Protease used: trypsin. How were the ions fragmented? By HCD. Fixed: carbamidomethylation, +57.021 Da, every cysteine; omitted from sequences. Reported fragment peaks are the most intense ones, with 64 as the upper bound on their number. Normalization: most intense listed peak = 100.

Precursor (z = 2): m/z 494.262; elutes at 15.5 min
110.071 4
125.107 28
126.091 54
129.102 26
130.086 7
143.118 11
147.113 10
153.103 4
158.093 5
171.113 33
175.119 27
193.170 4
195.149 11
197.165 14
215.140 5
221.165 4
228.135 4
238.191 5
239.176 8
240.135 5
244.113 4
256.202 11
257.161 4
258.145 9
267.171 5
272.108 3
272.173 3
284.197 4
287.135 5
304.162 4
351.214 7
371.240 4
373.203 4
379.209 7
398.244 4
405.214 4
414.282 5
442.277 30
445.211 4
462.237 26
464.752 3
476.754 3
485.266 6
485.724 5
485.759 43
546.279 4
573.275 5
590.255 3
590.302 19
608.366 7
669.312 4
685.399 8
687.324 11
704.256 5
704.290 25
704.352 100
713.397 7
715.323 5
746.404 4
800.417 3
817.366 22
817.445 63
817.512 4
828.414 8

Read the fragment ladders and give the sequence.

The neutral mass calculated from the precursor m/z 494.262 and charge 2+ is 986.509 Da.

Beginning at water plus a proton (19.018), read the y ions from the C-terminus:
y1 175.119: +156.101 = R
y2 304.162: +129.043 = E
y3 405.214: +101.052 = T
Gap between the last y ion and the whole peptide (MH+): 582.30 = a gap that this step does not resolve

b series (read from the N-terminus; start 1.007, a proton):
b? 171.113: +170.106 = a gap (could be A + V, or G + L/I, in either order)
b? 284.197: +113.084 = L/I
b? 398.244: +114.047 = N

Joining the ladders at b 398.244 and y 405.214: 185.07 = a gap (could be A + N, or G + Q, in either order)

These steps get as far as (170.106 Da)LN(185.07 Da)TER, leaving the gaps open. L is written for L/I.

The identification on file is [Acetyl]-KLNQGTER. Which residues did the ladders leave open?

170.106 Da is [Acetyl]-K, whose residues add up to 170.106.
185.07 Da is QG, whose residues add up to 185.080.
Total: 986.515 Da calculated, 986.509 Da from the precursor.

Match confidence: 0.90
Fragment matches: b1 = 171.113 | y1 = 175.119 | a1 = 143.118 | a2 = 256.202 | b2-NH3 = 267.171 | y2-NH3 = 287.135 | y1-NH3 = 158.093 | b3 = 398.244 | y2 = 304.162 | b2 = 284.197 | y3 = 405.214